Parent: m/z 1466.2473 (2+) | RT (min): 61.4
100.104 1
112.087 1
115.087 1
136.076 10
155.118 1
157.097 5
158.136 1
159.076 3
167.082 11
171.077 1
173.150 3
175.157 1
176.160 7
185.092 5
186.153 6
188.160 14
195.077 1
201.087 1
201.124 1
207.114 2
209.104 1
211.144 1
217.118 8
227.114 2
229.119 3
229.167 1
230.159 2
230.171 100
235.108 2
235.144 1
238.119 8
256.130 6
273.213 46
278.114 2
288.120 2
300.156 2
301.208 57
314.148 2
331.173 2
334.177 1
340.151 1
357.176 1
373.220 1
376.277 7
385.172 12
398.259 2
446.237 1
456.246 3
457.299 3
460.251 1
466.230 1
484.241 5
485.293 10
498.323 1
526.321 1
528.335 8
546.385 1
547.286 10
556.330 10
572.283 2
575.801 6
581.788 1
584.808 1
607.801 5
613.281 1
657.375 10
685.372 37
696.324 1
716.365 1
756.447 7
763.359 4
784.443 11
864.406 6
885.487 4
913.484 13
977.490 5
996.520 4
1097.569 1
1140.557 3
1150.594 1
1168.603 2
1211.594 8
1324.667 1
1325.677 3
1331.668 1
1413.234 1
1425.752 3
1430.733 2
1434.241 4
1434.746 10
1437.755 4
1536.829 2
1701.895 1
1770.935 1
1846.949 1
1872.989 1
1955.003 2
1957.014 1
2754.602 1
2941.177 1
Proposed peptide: (tmt)-APSAEVEM(ox)TAYVLLAYLTSESSRPT
Posterior probability: 0.99
Lower-ranked matches: none in contention
Chemical formula: C126[13C]4H208N29[15N]O44S
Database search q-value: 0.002
From protein: Pregnancy zone protein (Pzp, Q61838)
Protein's organism: Mus musculus
Neutral mass: 2930.480 Da
Peptide ends: one end was not made by the enzyme
Order not shown by the fragments: M8-T9, A10-Y11, S19-E20, P24-T25
Identified fragments:
217.118 → y2
373.220 → y3
460.251 → y4
547.286 → y5
763.359 → y7
864.406 → y8
977.490 → y9
1140.557 → y10
1211.594 → y11
1324.667 → y12
1437.755 → y13
1536.829 → y14
1770.935 → y16
301.208 → b1
398.259 → b2
485.293 → b3
556.330 → b4
685.372 → b5
784.443 → b6
913.484 → b7
1955.003 → b16
996.520 → b8-CH4SO
1097.569 → b9-CH4SO
1168.603 → b10-CH4SO
1331.668 → b11-CH4SO
1430.733 → b12-CH4SO
273.213 → a1
457.299 → a3
528.335 → a4
657.375 → a5
756.447 → a6
885.487 → a7
1434.241 → prec-CH4SO++
157.097 → internal-PS-CO
159.076 → internal-SA
167.082 → internal-PS-H2O
185.092 → internal-PS
201.087 → internal-AE
201.124 → internal-EV-CO
207.114 → internal-AY-CO
229.119 → internal-EV
235.108 → internal-AY
238.119 → internal-PSA-H2O
256.130 → internal-PSA
288.120 → internal-SAE
300.156 → internal-AEV
331.173 → internal-SSR
334.177 → internal-AYV
385.172 → internal-PSAE
484.241 → internal-PSAEV
613.281 → internal-PSAEVE
112.087 → immonium R-NH3
136.076 → immonium Y
230.171 → tag ion
1434.746 → prec-CH4SO++ isotope

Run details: This one is from Mus musculus. Sample conditions: strain: C57BL/6 background; material: tibialis anterior muscle; health: mixed: healthy and Duchenne muscular dystrophy models; multiplexed genotypes: wild type, mdx, mdx52 (3 mice each); fraction: IEF fraction 32. The protease here was trypsin. Acquisition details: instrument Q Exactive, fragmentation HCD.